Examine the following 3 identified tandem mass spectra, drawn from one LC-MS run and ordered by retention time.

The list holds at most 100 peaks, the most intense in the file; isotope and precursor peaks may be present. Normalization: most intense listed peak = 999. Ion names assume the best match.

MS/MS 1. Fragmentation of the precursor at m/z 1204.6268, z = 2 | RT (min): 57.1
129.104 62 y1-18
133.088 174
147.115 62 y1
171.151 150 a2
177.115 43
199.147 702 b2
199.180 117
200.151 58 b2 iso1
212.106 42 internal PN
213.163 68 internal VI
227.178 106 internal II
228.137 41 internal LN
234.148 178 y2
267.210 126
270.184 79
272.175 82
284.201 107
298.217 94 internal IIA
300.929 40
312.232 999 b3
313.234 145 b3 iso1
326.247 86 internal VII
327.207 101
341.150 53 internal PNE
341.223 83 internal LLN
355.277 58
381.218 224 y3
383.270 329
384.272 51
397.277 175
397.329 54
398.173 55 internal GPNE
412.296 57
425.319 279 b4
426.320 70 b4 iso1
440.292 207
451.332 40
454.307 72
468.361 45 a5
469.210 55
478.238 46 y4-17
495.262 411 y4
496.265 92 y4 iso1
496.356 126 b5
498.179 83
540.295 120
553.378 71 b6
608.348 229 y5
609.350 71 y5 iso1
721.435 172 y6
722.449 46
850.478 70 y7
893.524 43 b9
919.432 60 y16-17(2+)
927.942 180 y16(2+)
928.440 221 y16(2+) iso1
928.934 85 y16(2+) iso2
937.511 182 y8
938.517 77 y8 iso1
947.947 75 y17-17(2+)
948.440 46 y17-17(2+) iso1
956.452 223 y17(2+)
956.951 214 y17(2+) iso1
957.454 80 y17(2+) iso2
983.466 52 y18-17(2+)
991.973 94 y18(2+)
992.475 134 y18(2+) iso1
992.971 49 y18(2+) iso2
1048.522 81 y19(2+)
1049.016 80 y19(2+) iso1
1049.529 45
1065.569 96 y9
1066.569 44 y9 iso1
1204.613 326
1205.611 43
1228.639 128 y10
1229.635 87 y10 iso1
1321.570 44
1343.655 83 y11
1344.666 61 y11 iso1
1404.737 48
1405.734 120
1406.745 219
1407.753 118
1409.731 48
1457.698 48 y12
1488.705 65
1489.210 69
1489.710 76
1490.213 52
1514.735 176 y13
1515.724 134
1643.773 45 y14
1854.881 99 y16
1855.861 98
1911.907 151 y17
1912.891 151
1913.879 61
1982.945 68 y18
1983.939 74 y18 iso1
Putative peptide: VVIIAGPNEGNDYQSELLNFSK with an M+1 precursor (almost certain)
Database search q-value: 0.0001
Neutral mass: 2407.239 Da (M+1 peak)

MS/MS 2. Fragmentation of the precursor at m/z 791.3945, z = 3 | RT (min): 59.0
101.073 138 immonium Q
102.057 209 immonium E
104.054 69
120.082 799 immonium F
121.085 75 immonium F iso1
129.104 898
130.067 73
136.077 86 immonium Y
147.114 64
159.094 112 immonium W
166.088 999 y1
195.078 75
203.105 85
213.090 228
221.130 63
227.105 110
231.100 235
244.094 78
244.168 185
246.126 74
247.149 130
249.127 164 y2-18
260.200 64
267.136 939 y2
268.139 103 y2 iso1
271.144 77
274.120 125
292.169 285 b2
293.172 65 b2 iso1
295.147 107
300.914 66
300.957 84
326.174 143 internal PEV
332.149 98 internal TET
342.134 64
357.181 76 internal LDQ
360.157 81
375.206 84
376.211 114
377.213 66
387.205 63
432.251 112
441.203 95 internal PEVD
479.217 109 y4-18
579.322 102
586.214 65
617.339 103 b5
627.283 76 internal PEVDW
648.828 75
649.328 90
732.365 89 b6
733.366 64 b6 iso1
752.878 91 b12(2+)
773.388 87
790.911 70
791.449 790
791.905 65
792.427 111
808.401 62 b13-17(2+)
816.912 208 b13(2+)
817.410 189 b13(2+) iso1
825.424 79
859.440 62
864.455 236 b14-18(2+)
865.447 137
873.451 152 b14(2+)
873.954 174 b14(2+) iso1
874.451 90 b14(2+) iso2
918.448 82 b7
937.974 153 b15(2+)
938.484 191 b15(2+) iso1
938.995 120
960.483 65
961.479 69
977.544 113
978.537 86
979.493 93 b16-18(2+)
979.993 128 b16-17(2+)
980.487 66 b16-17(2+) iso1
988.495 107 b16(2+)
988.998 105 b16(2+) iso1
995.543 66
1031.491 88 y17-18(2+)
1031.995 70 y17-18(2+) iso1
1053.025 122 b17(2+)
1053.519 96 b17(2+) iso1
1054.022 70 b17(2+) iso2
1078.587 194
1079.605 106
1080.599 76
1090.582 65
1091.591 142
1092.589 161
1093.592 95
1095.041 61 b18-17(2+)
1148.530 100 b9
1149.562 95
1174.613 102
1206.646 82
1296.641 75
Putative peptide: KYPEVDWTEKLDQIETETF with an M+1 precursor (almost certain)
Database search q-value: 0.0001
Neutral mass: 2371.162 Da (M+1 peak)

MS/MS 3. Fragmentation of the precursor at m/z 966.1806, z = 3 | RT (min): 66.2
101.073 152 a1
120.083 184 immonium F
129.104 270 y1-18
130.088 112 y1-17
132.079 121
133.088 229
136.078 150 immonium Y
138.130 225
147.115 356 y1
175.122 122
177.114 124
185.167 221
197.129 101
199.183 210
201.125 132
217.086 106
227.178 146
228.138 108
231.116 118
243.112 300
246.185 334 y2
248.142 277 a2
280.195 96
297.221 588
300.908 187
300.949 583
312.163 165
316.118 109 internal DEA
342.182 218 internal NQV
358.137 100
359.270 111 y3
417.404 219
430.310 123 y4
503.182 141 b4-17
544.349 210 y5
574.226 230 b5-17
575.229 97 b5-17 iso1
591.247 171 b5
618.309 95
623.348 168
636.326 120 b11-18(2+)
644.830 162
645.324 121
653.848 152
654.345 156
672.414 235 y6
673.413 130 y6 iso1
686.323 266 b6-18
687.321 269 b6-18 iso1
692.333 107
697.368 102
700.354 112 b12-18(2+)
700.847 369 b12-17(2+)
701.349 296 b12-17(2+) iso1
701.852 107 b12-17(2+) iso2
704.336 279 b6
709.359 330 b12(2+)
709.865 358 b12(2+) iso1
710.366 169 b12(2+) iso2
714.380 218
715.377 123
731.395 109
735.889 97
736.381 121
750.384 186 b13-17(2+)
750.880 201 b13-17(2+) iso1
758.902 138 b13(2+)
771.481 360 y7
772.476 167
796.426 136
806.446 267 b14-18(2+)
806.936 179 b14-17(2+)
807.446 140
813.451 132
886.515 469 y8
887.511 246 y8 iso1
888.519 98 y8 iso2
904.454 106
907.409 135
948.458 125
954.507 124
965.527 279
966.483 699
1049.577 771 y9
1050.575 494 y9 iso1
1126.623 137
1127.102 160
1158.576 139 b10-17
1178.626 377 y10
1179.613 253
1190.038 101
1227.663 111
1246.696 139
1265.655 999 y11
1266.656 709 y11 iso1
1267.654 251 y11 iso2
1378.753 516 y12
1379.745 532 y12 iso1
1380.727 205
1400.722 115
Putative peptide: QFDEAIKETINQVLSEYDVQNAIVK with an M+2 precursor (almost certain)
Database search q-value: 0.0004
Neutral mass: 2895.520 Da (M+2 peak)

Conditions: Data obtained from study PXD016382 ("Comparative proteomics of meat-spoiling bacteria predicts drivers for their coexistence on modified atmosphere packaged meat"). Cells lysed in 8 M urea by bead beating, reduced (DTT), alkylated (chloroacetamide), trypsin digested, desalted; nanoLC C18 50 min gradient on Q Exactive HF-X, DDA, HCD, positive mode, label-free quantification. The digest was prepared with trypsin. Fragmentation: HCD; instrument: Q Exactive HF-X.